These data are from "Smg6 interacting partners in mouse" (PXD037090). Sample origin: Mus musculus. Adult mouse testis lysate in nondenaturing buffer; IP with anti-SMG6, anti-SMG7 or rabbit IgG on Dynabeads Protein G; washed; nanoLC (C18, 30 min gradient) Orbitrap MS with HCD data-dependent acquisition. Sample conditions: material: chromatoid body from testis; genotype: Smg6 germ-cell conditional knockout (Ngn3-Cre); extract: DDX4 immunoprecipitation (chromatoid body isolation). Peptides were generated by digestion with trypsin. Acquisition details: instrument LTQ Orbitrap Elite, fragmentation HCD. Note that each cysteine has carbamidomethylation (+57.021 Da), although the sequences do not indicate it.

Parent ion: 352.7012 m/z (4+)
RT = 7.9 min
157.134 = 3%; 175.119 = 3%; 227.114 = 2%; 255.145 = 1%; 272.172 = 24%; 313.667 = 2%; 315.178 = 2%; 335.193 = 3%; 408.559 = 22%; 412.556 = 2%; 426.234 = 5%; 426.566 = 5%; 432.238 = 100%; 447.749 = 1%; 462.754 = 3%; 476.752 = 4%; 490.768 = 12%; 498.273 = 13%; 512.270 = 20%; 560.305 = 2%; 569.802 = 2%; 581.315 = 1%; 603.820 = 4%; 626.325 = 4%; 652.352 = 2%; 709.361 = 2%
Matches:
- LASRPTRPQEPR	99%
Modifications: none; Molecular formula: C59H102N22O18; Precursor mass error: +1.0 ppm; Matched intensity: 74%; Bond coverage: 6 of 11; Protein: La-related protein 1 (Larp1, Q6ZQ58); Location: 241-252; Species: Mus musculus; Measured neutral mass: 1406.776 Da; Order not fixed by the main ion series: S3-R4, P5-R7, P8-E10
Annotated peaks:
157.134 = 3% "a2"; 175.119 = 3% "y1"; 227.114 = 2% "?"; 255.145 = 1% "y2-NH3"; 272.172 = 24% "y2"; 313.667 = 2% "y5 2+"; 315.178 = 2% "int. ASR"; 335.193 = 3% "?"; 408.559 = 22% "y10 3+"; 412.556 = 2% "?"; 426.234 = 5% "?"; 426.566 = 5% "?"; 432.238 = 100% "y11 3+"; 447.749 = 1% "?"; 462.754 = 3% "?"; 476.752 = 4% "?"; 490.768 = 12% "y8 2+"; 498.273 = 13% "?"; 512.270 = 20% "?"; 560.305 = 2% "b10-NH3 2+"; 569.802 = 2% "?"; 581.315 = 1% "?"; 603.820 = 4% "y10-NH3 2+"; 626.325 = 4% "y5"; 652.352 = 2% "?"; 709.361 = 2% "int. PTRPQE"